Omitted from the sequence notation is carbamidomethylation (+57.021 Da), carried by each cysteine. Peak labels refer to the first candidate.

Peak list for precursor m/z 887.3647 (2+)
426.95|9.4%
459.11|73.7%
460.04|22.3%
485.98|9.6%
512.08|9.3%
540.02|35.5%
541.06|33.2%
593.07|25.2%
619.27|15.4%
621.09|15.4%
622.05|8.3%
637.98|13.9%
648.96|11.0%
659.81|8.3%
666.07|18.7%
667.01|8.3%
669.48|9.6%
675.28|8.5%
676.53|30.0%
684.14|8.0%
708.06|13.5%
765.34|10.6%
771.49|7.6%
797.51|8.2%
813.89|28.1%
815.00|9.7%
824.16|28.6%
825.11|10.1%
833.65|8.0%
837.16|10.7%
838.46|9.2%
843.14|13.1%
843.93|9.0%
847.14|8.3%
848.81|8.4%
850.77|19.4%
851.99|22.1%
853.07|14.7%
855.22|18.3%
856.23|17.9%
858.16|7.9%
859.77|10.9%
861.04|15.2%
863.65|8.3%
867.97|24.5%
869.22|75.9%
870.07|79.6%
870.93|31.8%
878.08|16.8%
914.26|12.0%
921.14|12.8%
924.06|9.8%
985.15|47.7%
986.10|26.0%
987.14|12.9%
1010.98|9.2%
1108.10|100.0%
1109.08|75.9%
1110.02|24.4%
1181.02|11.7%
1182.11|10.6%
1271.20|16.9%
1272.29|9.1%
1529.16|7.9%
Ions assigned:
485.98 b5-NH3
593.07 y5
637.98 a6
648.96 b6-NH3
666.07 b6
667.01 b6 isotope
708.06 y6
765.34 y14^2
813.89 y15^2
837.16 y7
878.08 precursor-H2O^2
924.06 y8
1010.98 y9
1108.10 y10
1109.08 y10 isotope
1271.20 y11
1272.29 y11 isotope
1529.16 y14
Leading candidate: FPSGNYPSSEDSESDR
Assignment confidence: 99%
PTMs: none | Error: +1.3 ppm | Cleavages seen: 9 of 15 | Measured neutral mass: 1772.715 Da | Stretches of unproven order: S3-N5, S12-R16

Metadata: Protease used: trypsin. Peptide fragmentation: CID. MS2 resolution: low (0.5 m/z tolerance).